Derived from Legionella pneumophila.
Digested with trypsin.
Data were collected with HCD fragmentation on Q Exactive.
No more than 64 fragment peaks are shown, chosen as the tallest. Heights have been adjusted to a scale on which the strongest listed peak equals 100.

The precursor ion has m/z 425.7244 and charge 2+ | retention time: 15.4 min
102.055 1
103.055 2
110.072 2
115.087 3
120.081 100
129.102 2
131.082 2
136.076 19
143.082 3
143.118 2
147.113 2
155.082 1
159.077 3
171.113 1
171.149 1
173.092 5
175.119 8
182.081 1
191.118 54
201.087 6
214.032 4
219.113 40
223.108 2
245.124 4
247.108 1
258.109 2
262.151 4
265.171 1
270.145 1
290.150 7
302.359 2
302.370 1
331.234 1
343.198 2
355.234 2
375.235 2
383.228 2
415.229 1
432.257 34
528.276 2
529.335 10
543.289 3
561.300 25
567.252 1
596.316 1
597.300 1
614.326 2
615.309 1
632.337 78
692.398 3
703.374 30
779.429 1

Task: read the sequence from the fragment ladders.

The 2+ precursor at m/z 425.7244 corresponds to a neutral mass of 849.434 Da.

Here is the y series, read from the C-terminus and starting from water plus a proton (19.018):
y1 175.119: +156.101 = R
y2 262.151: +87.032 = S
y3 375.235: +113.084 = L/I
y4 432.257: +57.022 = G
y5 561.300: +129.043 = E
y6 632.337: +71.037 = A
y7 703.374: +71.037 = A
From: last y ion; to: whole peptide (MH+); difference: 147.07 = F

From the N-terminus, the b series, with one proton (1.007) as its origin:
b2 219.113: +218.106 = perhaps A + F (order unknown)
b3 290.150: +71.037 = A

Matched peptide: FAAEGISR. Calculated mass: 849.434 Da. Telling L from I takes more than these masses.

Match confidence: very high, 99%
Peak identities:
102.055 → E immonium
115.087 → AA-CO internal
120.081 → F immonium
143.082 → AA internal
143.118 → GI-CO internal
171.113 → GI internal
173.092 → AE-CO internal
175.119 → y1
191.118 → a2
201.087 → AE internal
219.113 → b2
245.124 → y2-NH3
258.109 → AEG internal
262.151 → y2
290.150 → b3
375.235 → y3
415.229 → y4-NH3
432.257 → y4
543.289 → y5-H2O
561.300 → y5
614.326 → y6-H2O
615.309 → y6-NH3
632.337 → y6
703.374 → y7